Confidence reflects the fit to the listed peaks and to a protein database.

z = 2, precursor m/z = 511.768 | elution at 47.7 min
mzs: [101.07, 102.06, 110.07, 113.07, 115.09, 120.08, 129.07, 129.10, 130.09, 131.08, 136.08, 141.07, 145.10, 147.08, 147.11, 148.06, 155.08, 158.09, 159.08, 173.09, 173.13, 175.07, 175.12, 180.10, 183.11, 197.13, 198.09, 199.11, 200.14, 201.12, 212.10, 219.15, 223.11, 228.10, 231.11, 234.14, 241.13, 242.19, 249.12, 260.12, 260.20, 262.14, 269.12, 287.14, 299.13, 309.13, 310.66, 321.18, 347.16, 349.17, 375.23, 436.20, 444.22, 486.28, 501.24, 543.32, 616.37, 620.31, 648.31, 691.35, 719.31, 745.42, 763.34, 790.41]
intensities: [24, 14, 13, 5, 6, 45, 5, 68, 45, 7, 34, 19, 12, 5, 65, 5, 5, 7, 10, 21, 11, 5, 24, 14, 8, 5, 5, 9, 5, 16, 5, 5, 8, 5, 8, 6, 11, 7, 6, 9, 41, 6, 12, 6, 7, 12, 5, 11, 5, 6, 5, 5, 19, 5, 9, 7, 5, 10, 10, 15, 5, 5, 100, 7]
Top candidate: TRADGFDLK (confidence 99%)
Mods: none; Share of listed intensity explained: 47%; Stretches of unproven order: T1-D4
Labelled peaks: [(147.11, "y1"), (260.20, "y2"), (375.23, "y3"), (444.22, "b4"), (501.24, "b5"), (648.31, "b6"), (763.34, "b7"), (129.10, "y1-H2O"), (130.09, "y1-NH3"), (242.19, "y2-H2O"), (241.13, "b2-NH3"), (120.08, "imm F")]

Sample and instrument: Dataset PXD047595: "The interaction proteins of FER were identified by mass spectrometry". Taxonomy: Arabidopsis thaliana. The digestion used trypsin. The spectra come from Q Exactive Plus, and fragmentation was by HCD.